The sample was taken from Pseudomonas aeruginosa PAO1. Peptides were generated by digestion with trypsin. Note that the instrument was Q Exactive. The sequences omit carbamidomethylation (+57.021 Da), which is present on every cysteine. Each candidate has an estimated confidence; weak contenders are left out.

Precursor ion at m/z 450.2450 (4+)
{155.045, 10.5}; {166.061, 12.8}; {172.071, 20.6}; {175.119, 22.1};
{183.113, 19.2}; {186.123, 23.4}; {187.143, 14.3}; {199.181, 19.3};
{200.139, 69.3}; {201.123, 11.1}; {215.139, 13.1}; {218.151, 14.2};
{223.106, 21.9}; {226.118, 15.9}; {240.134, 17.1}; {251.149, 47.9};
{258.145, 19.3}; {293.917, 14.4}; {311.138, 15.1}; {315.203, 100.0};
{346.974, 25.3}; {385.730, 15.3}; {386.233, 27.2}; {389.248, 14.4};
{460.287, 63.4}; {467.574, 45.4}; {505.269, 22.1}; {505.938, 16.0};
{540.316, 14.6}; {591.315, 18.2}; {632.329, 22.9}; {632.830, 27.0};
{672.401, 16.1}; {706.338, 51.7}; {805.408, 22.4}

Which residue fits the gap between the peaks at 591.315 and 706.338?
The gap equals 115.023 and corresponds to aspartate (D), which has a residue mass of 115.027.

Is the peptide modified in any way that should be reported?
Modifications to report: none.

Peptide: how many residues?
Residues: 17.

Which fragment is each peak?
155.045,b2-NH3
172.071,b2
200.139,y2-H2O
201.123,y2-NH3
218.151,y2
315.203,y3
467.574,y13(3+)
505.269,y14(3+)
591.315,y5
632.329,y12(2+)
632.830,y12(2+)+i
706.338,y6
805.408,y7

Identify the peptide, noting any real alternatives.
NGIIHSSVGKVDFEPAK, 0.90

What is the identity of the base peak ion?
The ion observed at m/z 315.203 is y3. It represents the last 3 residues (PAK), charge 1+.

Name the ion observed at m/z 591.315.
The m/z 591.315 peak is y5, meaning the last 5 residues (FEPAK), charge 1+.